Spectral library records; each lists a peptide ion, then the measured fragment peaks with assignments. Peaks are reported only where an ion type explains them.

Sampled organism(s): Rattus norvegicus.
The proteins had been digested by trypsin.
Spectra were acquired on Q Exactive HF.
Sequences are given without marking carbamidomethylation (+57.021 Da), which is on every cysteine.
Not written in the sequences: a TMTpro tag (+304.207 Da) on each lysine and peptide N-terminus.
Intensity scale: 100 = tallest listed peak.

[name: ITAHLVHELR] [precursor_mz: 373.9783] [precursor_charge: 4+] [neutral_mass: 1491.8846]
MZ	Relative	assignment
110.071	100	immonium H
158.092	5	y1-NH3
175.119	16	y1
181.108	4	int AH-CO
209.103	12	int AH
223.155	11	int HL-CO
237.135	4	int VH
251.151	10	int HL
267.109	5	int HE
288.203	21	y2
305.214	22	intact tag
310.151	6	int TAH
322.187	5	int AHL
350.217	4	int HLV
366.177	4	int VHE
390.304	12	a1
399.235	3	y3-H2O
417.246	13	y3
418.298	19	b1
479.261	3	int LVHE
501.336	4	b2-H2O
519.346	7	b2
537.278	3	y4-NH3
554.304	28	y4
572.372	3	b3-H2O
590.383	14	b3
653.373	30	y5
727.442	10	b4
766.457	27	y6
903.516	8	y7
Confidence: 99%

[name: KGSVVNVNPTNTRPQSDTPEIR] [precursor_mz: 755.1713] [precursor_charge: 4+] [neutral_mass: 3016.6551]
MZ	Relative	assignment
175.119	5	y1
288.203	11	y2
615.346	12	y5
881.569	2	b3
952.642	2	a4
980.638	4	b4
1042.516	5	y9
1079.706	4	b5
1193.748	8	b6
1292.818	5	b7
1406.861	7	b8
1611.807	5	y14
1725.850	4	y15
1824.919	2	y16
1938.960	5	y17
1976.152	2	b13
2038.031	4	y18
2281.151	5	y21
2403.323	9	b17
2504.370	3	b18
2713.447	3	b20-NH3
2730.464	8	b20
2826.501	1	b21-NH3
3017.659	100	precursor
Confidence: 99%

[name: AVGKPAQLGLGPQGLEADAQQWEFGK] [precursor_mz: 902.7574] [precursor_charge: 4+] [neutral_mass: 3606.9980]
MZ	Relative	assignment
159.092	15	immonium W
226.118	6	int PQ
257.124	5	int QQ
283.140	7	int GPQ
305.214	5	intact tag
376.251	7	b1
451.320	15	y1
475.320	7	b2
508.341	60	y2
655.410	69	y3
766.443	8	y4-H2O
784.453	45	y4
964.643	39	b4
970.532	31	y5
1080.579	6	y6-H2O
1098.589	5	y6
1132.733	13	b6
1232.797	6	a7
1260.792	41	b7
1345.882	6	a8
1373.876	49	b8
1430.898	61	b9
1515.987	18	a10
1543.981	100	b10
1601.003	95	b11
1798.120	8	a13
1826.114	34	b13
1865.120	6	b14-H2O
1883.138	69	b14
1968.226	7	a15
1996.220	22	b15
2107.249	5	b16-H2O
2125.263	23	b16
2293.309	6	b18-H2O
2311.327	19	b18
2382.370	10	b19
2510.423	6	b20
2638.484	8	b21
Confidence: 99%